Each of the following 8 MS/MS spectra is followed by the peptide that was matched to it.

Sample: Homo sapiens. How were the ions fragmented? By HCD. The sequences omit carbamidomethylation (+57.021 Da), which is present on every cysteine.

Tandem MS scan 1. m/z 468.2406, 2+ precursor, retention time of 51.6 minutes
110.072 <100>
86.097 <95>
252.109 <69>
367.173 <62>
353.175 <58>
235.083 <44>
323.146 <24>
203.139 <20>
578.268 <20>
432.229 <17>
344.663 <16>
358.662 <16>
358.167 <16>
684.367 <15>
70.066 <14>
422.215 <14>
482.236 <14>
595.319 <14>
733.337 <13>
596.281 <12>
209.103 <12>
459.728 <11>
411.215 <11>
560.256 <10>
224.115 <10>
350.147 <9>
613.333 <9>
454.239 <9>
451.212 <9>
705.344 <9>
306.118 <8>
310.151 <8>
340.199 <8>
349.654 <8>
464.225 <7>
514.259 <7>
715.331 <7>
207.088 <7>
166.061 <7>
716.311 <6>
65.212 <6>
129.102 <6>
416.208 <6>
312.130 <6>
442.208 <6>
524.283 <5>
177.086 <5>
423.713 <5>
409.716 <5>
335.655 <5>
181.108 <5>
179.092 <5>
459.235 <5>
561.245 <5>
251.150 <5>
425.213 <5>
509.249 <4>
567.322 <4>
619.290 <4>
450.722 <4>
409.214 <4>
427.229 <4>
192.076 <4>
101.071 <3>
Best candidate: NHAVSSHIA (prob. 0.99)
Fragment ions: 203.139 = y2, 340.199 = y3, 427.229 = y4, 514.259 = y5, 613.333 = y6, 684.367 = y7, 411.215 = y8^2+, 252.109 = b2, 323.146 = b3, 422.215 = b4, 509.249 = b5, 596.281 = b6, 733.337 = b7, 367.173 = b7^2+, 423.713 = b8^2+, 409.214 = y4-H2O, 595.319 = y6-H2O, 235.083 = b2-NH3, 306.118 = b3-NH3, 578.268 = b6-H2O, 715.331 = b7-H2O, 716.311 = b7-NH3, 358.167 = b7-H2O^2+, 358.662 = b7-NH3^2+, 224.115 = a2, 705.344 = a7, 459.235 = parent-H2O^2+, 459.728 = parent-NH3^2+, 181.108 = internal HA-CO, 209.103 = internal HA, 251.150 = internal HI, 312.130 = internal SSH, 425.213 = internal SSHI, 86.097 = immonium L/I, 110.072 = immonium H

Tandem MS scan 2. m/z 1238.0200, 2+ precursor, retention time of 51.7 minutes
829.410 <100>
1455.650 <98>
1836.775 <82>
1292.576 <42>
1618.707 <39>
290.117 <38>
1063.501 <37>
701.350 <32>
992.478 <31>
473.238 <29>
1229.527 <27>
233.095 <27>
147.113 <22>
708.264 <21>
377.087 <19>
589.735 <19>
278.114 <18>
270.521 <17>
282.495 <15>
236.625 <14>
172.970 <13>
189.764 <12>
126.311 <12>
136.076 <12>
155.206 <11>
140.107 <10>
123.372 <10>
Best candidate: TMGYGESMYYNDAYGALDYYK (prob. 0.99)
Fragment ions: 147.113 = y1, 473.238 = y3, 701.350 = y5, 829.410 = y7, 992.478 = y8, 1063.501 = y9, 1292.576 = y11, 1455.650 = y12, 1618.707 = y13, 1836.775 = y15, 233.095 = b2, 290.117 = b3, 708.264 = b7-H2O, 278.114 = internal YN, 136.076 = immonium Y

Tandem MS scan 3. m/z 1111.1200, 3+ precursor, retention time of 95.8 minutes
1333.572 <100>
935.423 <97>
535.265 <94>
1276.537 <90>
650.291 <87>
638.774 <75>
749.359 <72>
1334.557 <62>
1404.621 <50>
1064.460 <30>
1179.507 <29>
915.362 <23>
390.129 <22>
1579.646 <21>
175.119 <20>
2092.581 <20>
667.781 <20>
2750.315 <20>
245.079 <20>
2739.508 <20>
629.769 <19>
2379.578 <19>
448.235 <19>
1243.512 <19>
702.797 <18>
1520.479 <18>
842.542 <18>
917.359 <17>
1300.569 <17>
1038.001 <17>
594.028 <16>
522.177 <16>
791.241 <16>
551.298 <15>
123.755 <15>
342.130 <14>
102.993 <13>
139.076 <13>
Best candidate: EYDENKFVDEEDGGDGQAGPDEGEVDSCLR (prob. 0.90)
Fragment ions: 175.119 = y1, 448.235 = y3, 535.265 = y4, 650.291 = y5, 749.359 = y6, 935.423 = y8, 1064.460 = y9, 1179.507 = y10, 1276.537 = y11, 638.774 = y11^2+, 1333.572 = y12, 1404.621 = y13, 702.797 = y13^2+, 629.769 = y11-H2O^2+, 390.129 = b3-H2O, 245.079 = internal DE, 342.130 = internal PDE

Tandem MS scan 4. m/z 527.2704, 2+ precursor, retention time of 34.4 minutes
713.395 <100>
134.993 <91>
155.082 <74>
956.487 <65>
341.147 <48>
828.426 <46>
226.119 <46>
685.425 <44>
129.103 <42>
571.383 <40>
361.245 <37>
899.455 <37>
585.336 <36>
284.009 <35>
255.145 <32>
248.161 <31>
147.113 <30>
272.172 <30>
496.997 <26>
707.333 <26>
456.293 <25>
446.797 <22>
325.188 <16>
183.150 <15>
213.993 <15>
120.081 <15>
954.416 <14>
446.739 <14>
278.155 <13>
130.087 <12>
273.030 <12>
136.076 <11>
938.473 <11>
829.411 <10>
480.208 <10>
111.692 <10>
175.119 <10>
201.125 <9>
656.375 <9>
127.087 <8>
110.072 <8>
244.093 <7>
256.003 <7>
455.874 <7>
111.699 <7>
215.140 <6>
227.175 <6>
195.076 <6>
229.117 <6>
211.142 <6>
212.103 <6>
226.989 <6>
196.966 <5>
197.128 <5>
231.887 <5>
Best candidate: PGADGAELAPR (prob. 0.99)
Fragment ions: 175.119 = y1, 272.172 = y2, 456.293 = y4, 585.336 = y5, 656.375 = y6, 713.395 = y7, 828.426 = y8, 899.455 = y9, 956.487 = y10, 155.082 = b2, 226.119 = b3, 341.147 = b4, 255.145 = y2-NH3, 938.473 = y10-H2O, 127.087 = a2, 244.093 = internal GAD

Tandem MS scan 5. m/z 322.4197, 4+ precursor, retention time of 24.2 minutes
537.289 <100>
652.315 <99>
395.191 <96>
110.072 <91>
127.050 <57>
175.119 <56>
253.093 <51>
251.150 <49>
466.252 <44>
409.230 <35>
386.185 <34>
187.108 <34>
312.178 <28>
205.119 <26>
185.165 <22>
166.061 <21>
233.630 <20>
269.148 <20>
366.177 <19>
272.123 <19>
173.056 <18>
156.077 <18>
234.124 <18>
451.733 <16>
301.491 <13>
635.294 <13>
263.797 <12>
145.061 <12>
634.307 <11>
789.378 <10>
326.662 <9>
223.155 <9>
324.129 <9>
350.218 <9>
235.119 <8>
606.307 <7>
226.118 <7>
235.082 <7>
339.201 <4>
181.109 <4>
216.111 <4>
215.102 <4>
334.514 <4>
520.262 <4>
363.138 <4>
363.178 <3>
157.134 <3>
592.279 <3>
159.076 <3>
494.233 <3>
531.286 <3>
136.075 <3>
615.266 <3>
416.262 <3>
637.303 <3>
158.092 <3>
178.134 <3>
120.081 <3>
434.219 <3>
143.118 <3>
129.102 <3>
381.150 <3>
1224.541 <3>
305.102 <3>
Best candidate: IGDVIHN(deam)AGPHR (prob. 0.99)
Fragment ions: 175.119 = y1, 312.178 = y2, 409.230 = y3, 205.119 = y3^2+, 466.252 = y4, 233.630 = y4^2+, 537.289 = y5, 269.148 = y5^2+, 652.315 = y6, 326.662 = y6^2+, 789.378 = y7, 395.191 = y7^2+, 263.797 = y7^3+, 451.733 = y8^2+, 301.491 = y8^3+, 334.514 = y9^3+, 158.092 = y1-NH3, 520.262 = y5-NH3, 635.294 = y6-NH3, 143.118 = a2, 145.061 = internal GD-CO, 173.056 = internal GD, 187.108 = internal DV-CO, 215.102 = internal DV, 223.155 = internal IH-CO, 226.118 = internal AGP, 235.119 = internal PH, 251.150 = internal IH, 253.093 = internal HN(deam), 272.123 = internal GDV, 324.129 = internal HN(deam)A, 350.218 = internal VIH, 363.178 = internal AGPH, 366.177 = internal IHN(deam), 381.150 = internal HN(deam)AG, 110.072 = immonium H

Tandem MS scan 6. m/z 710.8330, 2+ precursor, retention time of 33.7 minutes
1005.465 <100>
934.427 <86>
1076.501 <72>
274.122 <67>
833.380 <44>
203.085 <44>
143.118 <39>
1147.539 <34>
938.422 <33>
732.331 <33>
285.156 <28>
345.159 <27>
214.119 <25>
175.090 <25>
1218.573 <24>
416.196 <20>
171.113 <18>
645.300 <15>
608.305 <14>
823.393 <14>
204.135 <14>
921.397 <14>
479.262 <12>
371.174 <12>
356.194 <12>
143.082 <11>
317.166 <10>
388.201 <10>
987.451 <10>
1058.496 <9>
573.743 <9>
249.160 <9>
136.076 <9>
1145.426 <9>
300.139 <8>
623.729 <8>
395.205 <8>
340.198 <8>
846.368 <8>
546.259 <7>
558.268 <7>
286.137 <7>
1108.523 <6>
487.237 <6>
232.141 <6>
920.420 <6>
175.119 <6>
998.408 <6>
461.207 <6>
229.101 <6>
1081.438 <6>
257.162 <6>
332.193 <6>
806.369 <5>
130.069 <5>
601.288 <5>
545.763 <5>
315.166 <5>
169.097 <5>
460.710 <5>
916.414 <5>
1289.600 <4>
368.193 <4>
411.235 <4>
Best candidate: MAAAAATTSSYYGR (prob. 0.99)
Fragment ions: 175.119 = y1, 232.141 = y2, 395.205 = y3, 558.268 = y4, 645.300 = y5, 732.331 = y6, 833.380 = y7, 934.427 = y8, 1005.465 = y9, 1076.501 = y10, 1147.539 = y11, 1218.573 = y12, 203.085 = b2, 274.122 = b3, 345.159 = b4, 416.196 = b5, 487.237 = b6, 916.414 = y8-H2O, 987.451 = y9-H2O, 1058.496 = y10-H2O, 175.090 = a2, 317.166 = a4, 388.201 = a5, 143.082 = internal AA, 214.119 = internal AAA, 285.156 = internal AAAA, 315.166 = internal AAAT, 136.076 = immonium Y

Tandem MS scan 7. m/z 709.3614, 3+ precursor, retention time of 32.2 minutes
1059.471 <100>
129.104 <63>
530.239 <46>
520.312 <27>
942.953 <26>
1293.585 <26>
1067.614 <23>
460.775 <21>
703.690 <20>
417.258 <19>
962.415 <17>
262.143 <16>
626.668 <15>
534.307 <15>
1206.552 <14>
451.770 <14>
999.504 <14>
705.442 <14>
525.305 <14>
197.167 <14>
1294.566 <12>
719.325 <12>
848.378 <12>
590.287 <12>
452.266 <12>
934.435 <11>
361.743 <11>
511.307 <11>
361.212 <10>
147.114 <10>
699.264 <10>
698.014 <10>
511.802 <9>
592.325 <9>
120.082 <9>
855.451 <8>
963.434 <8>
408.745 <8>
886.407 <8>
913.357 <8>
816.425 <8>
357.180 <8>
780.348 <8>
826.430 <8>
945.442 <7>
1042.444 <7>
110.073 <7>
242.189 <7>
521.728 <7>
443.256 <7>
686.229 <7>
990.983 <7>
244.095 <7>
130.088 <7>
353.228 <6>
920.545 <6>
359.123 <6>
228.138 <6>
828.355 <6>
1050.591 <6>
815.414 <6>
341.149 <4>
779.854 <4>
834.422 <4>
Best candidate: KILVNHQSFPNEENDVDK (prob. 0.99)
Fragment ions: 147.114 = y1, 262.143 = y2, 361.212 = y3, 590.287 = y5, 719.325 = y6, 848.378 = y7, 962.415 = y8, 1059.471 = y9, 530.239 = y9^2+, 1206.552 = y10, 1293.585 = y11, 779.854 = y13^2+, 886.407 = y15^2+, 942.953 = y16^2+, 999.504 = y17^2+, 242.189 = b2, 705.442 = b6, 353.228 = b6^2+, 417.258 = b7^2+, 920.545 = b8, 460.775 = b8^2+, 1067.614 = b9, 534.307 = b9^2+, 129.104 = y1-H2O, 130.088 = y1-NH3, 1042.444 = y9-NH3, 521.728 = y9-NH3^2+, 828.355 = y14-NH3^2+, 934.435 = y16-NH3^2+, 990.983 = y17-NH3^2+, 408.745 = b7-NH3^2+, 451.770 = b8-H2O^2+, 452.266 = b8-NH3^2+, 1050.591 = b9-NH3, 525.305 = b9-H2O^2+, 703.690 = parent-NH3^3+, 244.095 = internal NE, 341.149 = internal PNE, 359.123 = internal END, 699.264 = internal PNEEND, 110.073 = immonium H, 120.082 = immonium F

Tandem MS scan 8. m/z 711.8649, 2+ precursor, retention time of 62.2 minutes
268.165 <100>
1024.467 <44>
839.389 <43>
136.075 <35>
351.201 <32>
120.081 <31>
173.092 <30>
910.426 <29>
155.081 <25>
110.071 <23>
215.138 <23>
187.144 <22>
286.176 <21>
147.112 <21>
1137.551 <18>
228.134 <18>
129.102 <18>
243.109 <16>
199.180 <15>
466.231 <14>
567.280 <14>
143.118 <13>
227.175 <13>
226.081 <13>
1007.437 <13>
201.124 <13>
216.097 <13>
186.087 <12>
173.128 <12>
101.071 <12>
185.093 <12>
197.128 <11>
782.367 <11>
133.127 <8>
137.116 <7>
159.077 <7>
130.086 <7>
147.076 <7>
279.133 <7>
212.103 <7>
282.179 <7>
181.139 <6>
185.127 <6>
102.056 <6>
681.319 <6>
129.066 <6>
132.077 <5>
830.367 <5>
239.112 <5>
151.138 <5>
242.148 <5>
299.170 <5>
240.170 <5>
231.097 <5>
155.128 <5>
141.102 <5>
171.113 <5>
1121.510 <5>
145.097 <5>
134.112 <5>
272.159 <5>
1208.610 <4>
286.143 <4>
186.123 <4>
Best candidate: ATILNAGTNTDGFK (prob. 0.99)
Fragment ions: 147.112 = y1, 351.201 = y3, 466.231 = y4, 567.280 = y5, 681.319 = y6, 782.367 = y7, 839.389 = y8, 910.426 = y9, 1024.467 = y10, 1137.551 = y11, 173.092 = b2, 286.176 = b3, 129.102 = y1-H2O, 130.086 = y1-NH3, 1007.437 = y10-NH3, 155.081 = b2-H2O, 268.165 = b3-H2O, 145.097 = a2, 101.071 = internal AG-CO, 129.066 = internal AG, 159.077 = internal GT, 186.087 = internal NA, 187.144 = internal TI-CO, 197.128 = internal TI-H2O, 199.180 = internal IL-CO, 215.138 = internal TI, 216.097 = internal TN, 227.175 = internal IL, 228.134 = internal LN, 243.109 = internal NAG, 299.170 = internal LNA, 120.081 = immonium F